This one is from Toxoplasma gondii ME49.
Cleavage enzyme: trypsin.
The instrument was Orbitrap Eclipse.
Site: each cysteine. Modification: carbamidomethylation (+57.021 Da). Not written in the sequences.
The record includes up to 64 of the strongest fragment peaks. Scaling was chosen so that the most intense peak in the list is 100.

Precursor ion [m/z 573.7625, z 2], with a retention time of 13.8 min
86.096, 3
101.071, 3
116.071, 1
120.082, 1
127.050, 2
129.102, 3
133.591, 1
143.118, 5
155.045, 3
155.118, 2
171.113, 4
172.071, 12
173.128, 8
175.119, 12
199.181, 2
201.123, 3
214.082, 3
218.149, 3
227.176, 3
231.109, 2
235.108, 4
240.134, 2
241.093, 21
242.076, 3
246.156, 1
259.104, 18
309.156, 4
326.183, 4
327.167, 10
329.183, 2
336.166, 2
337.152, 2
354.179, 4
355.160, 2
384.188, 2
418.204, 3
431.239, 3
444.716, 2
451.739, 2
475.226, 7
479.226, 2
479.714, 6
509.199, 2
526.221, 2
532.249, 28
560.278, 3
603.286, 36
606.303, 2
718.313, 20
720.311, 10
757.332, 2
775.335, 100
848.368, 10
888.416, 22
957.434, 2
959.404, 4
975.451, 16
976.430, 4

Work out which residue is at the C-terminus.
Arginine (R).

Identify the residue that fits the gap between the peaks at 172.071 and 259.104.
It works out to 87.033, which fits serine (S) (residue mass 87.032).

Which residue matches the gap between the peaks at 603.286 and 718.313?
The distance between the peaks is 115.027, which fits the residue mass of aspartate (D), 115.027.

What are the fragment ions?
ion	m/z
y1	175.119
y4	418.204
y5	475.226
y6	532.249
y7	603.286
y8	718.313
y9	775.335
y10	888.416
y10++	444.716
y11	975.451
b2	172.071
b3	259.104
y9-H2O	757.332
y11-H2O	957.434
y11-H2O++	479.226
y11-NH3++	479.714
b2-NH3	155.045
b3-H2O	241.093
b3-NH3	242.076
b4-H2O	354.179
b4-NH3	355.160
b6-H2O	526.221
a3	231.109
SL-CO internal	173.128
SL internal	201.123
Imm-L/I	86.096

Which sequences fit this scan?
GNSLGDAGGAGDR
Conf.: secure
Likely also present: GLQQCENAAR/2 at m/z 573.77, with b2 171.113, y2 246.156, y4 431.239, y5 560.278, y6 720.311, y7 848.368, y8 976.430